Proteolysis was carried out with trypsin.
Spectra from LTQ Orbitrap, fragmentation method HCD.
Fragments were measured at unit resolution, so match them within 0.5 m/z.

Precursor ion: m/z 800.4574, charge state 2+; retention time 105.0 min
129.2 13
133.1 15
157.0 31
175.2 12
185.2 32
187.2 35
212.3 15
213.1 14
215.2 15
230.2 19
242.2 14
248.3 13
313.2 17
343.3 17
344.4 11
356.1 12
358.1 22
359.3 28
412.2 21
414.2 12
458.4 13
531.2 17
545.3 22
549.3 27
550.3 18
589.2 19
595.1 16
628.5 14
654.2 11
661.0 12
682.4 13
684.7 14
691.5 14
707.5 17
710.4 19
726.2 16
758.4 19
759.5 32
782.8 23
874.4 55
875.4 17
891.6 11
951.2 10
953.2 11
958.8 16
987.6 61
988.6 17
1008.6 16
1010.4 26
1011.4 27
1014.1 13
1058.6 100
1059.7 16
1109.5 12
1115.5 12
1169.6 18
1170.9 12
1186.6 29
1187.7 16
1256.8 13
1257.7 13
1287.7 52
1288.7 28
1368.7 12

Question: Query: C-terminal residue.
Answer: Arginine (R)

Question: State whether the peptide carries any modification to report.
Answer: No, nothing to report.

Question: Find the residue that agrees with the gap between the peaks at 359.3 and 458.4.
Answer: It works out to 99.1, which fits valine (V) (residue mass 99.1).

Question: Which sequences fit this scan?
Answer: ALQTQALDTLSVLAR
How sure: 99%

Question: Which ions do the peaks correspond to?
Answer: 175.2: y1; 359.3: y3; 458.4: y4; 545.3: y5; 759.5: y7; 874.4: y8; 987.6: y9; 1058.6: y10; 1186.6: y11; 1287.7: y12; 185.2: b2; 313.2: b3; 414.2: b4; 1169.6: y11-NH3; 157.0: a2 or y1-H2O; 875.4: y8 isotope; 988.6: y9 isotope; 1059.7: y10 isotope; 1187.7: y11 isotope; 1288.7: y12 isotope

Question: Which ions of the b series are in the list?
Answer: b2, b3 and b4.

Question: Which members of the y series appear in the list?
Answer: y1, y3, y4, y5, y7, y8, y9, y10, y11 and y12.